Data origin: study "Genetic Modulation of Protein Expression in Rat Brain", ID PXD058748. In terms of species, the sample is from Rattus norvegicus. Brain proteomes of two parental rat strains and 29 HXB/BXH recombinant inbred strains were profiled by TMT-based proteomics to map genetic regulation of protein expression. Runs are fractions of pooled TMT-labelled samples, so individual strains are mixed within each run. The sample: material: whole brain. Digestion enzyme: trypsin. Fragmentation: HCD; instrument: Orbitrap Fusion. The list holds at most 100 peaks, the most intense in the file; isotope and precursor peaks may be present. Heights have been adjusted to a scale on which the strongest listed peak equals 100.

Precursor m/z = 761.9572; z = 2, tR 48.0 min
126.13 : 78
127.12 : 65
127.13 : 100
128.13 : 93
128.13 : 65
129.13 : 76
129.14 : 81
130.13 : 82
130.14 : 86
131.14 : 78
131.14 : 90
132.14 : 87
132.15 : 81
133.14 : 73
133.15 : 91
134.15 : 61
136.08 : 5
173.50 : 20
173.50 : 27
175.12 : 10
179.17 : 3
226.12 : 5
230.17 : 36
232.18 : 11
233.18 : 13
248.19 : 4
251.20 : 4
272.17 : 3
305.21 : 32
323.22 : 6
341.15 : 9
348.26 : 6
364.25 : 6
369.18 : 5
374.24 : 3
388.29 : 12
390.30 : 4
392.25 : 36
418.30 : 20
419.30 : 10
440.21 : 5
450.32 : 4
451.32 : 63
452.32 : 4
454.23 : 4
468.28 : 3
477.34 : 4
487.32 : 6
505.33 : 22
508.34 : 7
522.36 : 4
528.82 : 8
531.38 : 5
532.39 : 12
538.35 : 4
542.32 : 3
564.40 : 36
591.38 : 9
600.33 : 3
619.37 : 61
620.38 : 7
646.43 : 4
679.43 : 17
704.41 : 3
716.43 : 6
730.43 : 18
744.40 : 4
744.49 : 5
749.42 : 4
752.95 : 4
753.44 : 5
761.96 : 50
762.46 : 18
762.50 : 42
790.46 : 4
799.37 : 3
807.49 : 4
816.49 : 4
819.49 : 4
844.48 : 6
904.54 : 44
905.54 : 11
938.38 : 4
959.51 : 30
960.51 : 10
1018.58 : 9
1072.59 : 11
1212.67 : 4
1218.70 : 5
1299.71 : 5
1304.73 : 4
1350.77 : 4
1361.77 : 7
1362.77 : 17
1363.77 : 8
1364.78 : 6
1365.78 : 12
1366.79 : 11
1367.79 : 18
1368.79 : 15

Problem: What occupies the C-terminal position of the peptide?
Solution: K (lysine).

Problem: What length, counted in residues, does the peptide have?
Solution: A total of 8 residues.

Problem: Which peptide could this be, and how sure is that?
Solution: (+304.21)-SLNPQDIK(+304.21)
Confidence: 0.99

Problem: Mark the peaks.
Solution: tag reporter 126.13; tag reporter 127.12; tag reporter 127.13; tag reporter 128.13; tag reporter 128.13; tag reporter 129.13; tag reporter 129.14; tag reporter 130.13; tag reporter 130.14; tag reporter 131.14; tag reporter 131.14; tag reporter 132.14; tag reporter 132.15; tag reporter 133.14; tag reporter 133.15; tag reporter 134.15; int. PQ 226.12; intact tag 305.21; int. PQD 341.15; a1 364.25; b1 392.25; y1 451.32; y1 M+1 452.32; int. PQDI 454.23; a2 477.34; b2-H2O 487.32; b2 505.33; y2 564.40; a3 591.38; b3 619.37; b3 M+1 620.38; y3 679.43; b4 716.43; p-H2O++ 752.95; p-NH3++ 753.44; p++ 761.96; p++ M+1 762.46; y4-NH3 790.46; y4 807.49; a5 816.49; b5 844.48; y5 904.54; y5 M+1 905.54; b6 959.51; b6 M+1 960.51; y6 1018.58; b7 1072.59

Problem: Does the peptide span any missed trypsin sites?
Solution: Missed cleavages: none.

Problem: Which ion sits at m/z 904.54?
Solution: For m/z 904.54, the assignment is y5: the last 5 residues (PQDIK), charge 1+.

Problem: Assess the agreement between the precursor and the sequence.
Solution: A theoretical m/z of 761.9579 puts the error at -0.9 ppm.